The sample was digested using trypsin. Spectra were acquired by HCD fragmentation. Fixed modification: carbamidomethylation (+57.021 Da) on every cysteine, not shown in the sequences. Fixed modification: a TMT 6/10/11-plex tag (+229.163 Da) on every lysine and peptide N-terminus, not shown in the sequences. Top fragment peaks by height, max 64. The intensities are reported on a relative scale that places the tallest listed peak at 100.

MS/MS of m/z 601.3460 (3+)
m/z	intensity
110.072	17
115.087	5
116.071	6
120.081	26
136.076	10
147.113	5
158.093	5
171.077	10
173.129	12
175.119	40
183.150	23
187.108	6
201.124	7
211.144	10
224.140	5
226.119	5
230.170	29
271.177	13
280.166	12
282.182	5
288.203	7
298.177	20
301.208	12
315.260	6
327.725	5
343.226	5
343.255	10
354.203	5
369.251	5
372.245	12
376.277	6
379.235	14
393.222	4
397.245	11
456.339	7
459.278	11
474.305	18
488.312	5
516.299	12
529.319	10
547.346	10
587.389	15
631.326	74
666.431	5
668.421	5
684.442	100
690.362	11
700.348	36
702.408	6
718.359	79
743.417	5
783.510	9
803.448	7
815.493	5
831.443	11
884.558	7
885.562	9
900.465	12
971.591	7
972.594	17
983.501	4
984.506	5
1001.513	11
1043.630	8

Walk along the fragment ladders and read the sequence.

Precursor (3+) at m/z 601.3460: neutral mass 1801.016 Da.

y ions in order from the C-terminus, measured from water plus a proton (19.018):
y1 175.119: +156.101 = R
y2 288.203: +113.084 = L/I
y4 474.305: +186.102 = possibly S + V
y5 587.389: +113.084 = L/I
y6 684.442: +97.053 = P
y7 783.510: +99.068 = V
y8 884.558: +101.048 = T
y9 971.591: +87.033 = S
The whole peptide (MH+) lies 830.43 above the last y ion, matching a gap that this step does not resolve

In the b series, reading runs from the N-terminus and begins at a proton (1.007):
b1 301.208: +300.201 = A with the terminal +229.16
b2 372.245: +71.037 = A
b3 459.278: +87.033 = S
b4 516.299: +57.021 = G
b5 631.326: +115.027 = D
b6 718.359: +87.033 = S
b7 831.443: +113.084 = L/I

These steps get as far as AASGDSLSTVPL{186.102}LR, leaving the gaps open. Read L as L or I.

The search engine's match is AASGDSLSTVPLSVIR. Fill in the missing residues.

186.102 Da is SV, whose residues add up to 186.100.
Calculated mass 1801.015 Da; observed 1801.016 Da.

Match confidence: secure
Ions assigned: 684.442 y(6); 718.359 b(6); 631.326 b(5); 175.119 y(1); 700.348 b(6)-H2O; 230.170 cleaved tag; 183.150 PL-CO internal; 298.177 TVP internal; 474.305 y(4); 587.389 y(5); 271.177 y(2)-NH3; 280.166 TVP-H2O internal; 372.245 b(2); 301.208 b(1); 900.465 b(8)-H2O; 173.129 SL-CO internal; 516.299 b(4); 831.443 b(7); 690.362 a(6); 397.245 VPLS internal; 1001.513 b(9)-H2O; 459.278 b(3); 211.144 PL internal; 783.510 y(7); 201.124 SL internal; 884.558 y(8); 971.591 y(9); 288.203 y(2); 803.448 a(7); 187.108 SV internal; 666.431 y(6)-H2O; 158.093 y(1)-NH3